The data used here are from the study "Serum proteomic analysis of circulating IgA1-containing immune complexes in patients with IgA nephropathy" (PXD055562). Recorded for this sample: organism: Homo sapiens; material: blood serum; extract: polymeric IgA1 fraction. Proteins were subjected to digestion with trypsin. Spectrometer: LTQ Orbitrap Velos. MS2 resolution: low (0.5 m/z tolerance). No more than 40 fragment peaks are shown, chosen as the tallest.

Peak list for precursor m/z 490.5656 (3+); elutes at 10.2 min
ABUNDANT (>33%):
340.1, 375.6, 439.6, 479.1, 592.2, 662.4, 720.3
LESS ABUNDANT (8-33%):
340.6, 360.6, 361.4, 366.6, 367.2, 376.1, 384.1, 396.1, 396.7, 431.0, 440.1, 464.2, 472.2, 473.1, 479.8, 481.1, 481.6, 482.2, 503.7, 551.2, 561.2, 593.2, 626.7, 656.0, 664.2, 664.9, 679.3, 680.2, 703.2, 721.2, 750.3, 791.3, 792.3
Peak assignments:
- y4, 464.2
- y5 +Q, 592.2
- y6 +Q, 720.3
- y7 +A, 791.3
- y7^2, 396.1
- y12^2, 664.2
- b6, 551.2
- b7 +Q, 679.3
- b7^2, 340.1
- b8 +A, 750.3
- b8^2, 375.6
- b9^2 +Q, 439.6
- b10^2 +Q, 503.7
- b11^2 +D, 561.2
- b12^2 +M, 626.7
- b13^2 +A, 662.4
- y6-17, 703.2
- y5 M+1, 593.2
- b7 M+1, 680.2
- y6 M+1, 721.2
- y7 M+1, 792.3
Proposed peptide: AAAHAEQAQQDMAK
Assignment confidence: firm, 99%
Modified residues: none
Theoretical neutral mass: 1468.6729 Da
Error: +1.4 ppm
Share of listed intensity explained: 65%
Precursor neutral mass: 1468.675 Da
Specificity: one end was not made by the enzyme
Order not shown by the fragments: A3-E6